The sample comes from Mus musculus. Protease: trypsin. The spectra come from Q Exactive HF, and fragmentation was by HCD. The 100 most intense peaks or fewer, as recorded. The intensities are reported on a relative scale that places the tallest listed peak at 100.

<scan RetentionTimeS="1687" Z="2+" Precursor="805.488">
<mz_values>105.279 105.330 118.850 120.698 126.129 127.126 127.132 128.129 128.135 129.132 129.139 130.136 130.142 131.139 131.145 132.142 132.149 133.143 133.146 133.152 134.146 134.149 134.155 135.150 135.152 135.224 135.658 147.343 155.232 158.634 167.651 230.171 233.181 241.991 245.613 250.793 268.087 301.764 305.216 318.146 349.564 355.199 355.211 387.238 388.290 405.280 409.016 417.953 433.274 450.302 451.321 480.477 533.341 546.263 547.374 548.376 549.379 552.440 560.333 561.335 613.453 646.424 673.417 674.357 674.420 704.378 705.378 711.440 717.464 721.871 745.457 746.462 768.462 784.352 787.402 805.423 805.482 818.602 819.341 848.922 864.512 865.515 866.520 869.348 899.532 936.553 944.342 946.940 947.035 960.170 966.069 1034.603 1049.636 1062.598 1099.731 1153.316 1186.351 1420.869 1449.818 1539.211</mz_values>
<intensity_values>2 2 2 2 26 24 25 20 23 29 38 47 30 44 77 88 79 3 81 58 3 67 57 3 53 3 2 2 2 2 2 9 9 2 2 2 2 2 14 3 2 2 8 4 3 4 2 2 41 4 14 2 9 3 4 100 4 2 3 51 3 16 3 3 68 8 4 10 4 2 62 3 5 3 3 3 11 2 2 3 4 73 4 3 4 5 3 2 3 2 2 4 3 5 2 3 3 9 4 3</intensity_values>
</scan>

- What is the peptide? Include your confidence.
    [TMTpro]-QQLAPGYPK[TMTpro] [0.99]

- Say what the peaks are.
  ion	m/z
tag reporter	126.129
tag reporter	127.126
tag reporter	127.132
tag reporter	128.129
tag reporter	128.135
tag reporter	129.132
tag reporter	129.139
tag reporter	130.136
tag reporter	130.142
tag reporter	131.139
tag reporter	131.145
tag reporter	132.142
tag reporter	132.149
tag reporter	133.143
tag reporter	133.146
tag reporter	133.152
tag reporter	134.146
tag reporter	134.149
tag reporter	134.155
tag reporter	135.150
tag reporter	135.152
whole tag	305.216
int. PGY	318.146
a1	405.280
b1	433.274
y1	451.321
a2	533.341
y2	548.376
y2 isotope	549.379
b2	561.335
a3	646.424
b3	674.420
y3	711.440
a4	717.464
b4	745.457
b4 isotope	746.462
y4	768.462
precursor++	805.482
y5	865.515
y5 isotope	866.520
b6	899.532
y6	936.553
a7	1034.603
y7	1049.636
b7	1062.598